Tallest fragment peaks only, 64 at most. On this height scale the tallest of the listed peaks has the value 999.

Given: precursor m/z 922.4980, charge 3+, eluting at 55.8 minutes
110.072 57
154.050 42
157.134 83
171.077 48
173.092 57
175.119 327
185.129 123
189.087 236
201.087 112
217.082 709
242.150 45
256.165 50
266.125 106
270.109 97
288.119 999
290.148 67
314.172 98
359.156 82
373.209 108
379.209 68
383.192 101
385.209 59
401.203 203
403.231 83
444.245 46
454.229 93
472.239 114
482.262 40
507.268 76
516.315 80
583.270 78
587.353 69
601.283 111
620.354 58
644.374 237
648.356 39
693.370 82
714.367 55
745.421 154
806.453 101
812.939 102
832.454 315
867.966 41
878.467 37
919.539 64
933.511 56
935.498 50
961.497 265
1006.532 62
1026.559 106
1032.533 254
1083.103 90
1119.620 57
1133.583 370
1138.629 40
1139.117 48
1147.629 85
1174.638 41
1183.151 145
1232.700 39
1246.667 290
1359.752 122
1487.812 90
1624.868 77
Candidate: SEALAELSVLQHQILTAESTGALLDR (50%); else SEALAELSVLQHQLLTAESTGALLDR (50%)
Neutral mass: 2764.472 Da
Labelled peaks (first sequence):
- b(3), 288.119
- b(2), 217.082
- y(11), 1133.583
- y(1), 175.119
- y(8), 832.454
- y(12), 1246.667
- y(9), 961.497
- y(10), 1032.533
- y(6), 644.374
- a(2), 189.087
- b(4), 401.203
- y(7), 745.421
- y(22)²⁺, 1183.151
- internal AL, 185.129
- y(13), 1359.752
- b(5), 472.239
- internal EA, 201.087
- b(6), 601.283
- a(4), 373.209
- y(19)²⁺, 1026.559
- internal QH, 266.125
- y(15)²⁺, 812.939
- b(4)-H2O, 383.192
- internal EAL, 314.172
- b(3)-H2O, 270.109
- b(5)-H2O, 454.229
- y(20)²⁺, 1083.103
- y(14), 1487.812
- y(21)²⁺, 1147.629
- internal AL-CO, 157.134
- y(3), 403.231
- y(4), 516.315
- b(6)-H2O, 583.270
- y(15), 1624.868
- internal LQHQ, 507.268
- y(5), 587.353
- internal LQH, 379.209
- y(2), 290.148
- internal EALA, 385.209
- immonium H, 110.072
- internal TA, 173.092
- y(17)²⁺, 933.511
- b(7), 714.367
- internal ALA, 256.165
- y(21)-NH3²⁺, 1139.117
- a(5), 444.245
- internal LQ, 242.150
- y(22)-NH3²⁺, 1174.638
- y(16)-H2O²⁺, 867.966

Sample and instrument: enzyme=trypsin. Run on Q Exactive.